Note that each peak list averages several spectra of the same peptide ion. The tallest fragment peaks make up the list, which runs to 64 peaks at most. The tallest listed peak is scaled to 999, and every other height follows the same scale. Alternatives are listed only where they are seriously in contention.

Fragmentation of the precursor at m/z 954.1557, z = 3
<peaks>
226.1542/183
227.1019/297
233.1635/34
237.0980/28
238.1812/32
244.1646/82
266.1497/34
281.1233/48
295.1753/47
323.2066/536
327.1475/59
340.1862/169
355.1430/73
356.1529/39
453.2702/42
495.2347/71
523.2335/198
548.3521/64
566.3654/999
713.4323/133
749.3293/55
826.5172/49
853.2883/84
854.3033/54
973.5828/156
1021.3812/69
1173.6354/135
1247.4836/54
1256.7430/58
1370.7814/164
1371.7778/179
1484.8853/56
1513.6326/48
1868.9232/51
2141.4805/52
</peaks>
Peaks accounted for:
566.37: y5
323.21: internal-PPK
523.23: internal-PPC(+57.02)PA
226.15: y2-H2O
1371.78: y13 13C
340.19: internal-PEL
1370.78: y13
973.58: y8
713.43: y6
244.16: y2
355.14: internal-C(+57.02)PP
1256.74: y11
826.52: y7
453.27: internal-PELL
356.15: b3
266.15: internal-PAP
237.10: b2-H2O
Interpretation: TH(+15.99)TC(+57.02)PPC(+57.02)PAPELLGGPSVFLFPPKPK, fairly high, 85%
PTMs: oxidation on H2, carbamidomethylation on C4 and carbamidomethylation on C7 | Formula: C132H202N32O35S2 | Residues whose order the peaks leave open: T1-T3, C4-L13, P16-V18, P22-K24, P25-K26

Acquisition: Fragmentation mode: HCD.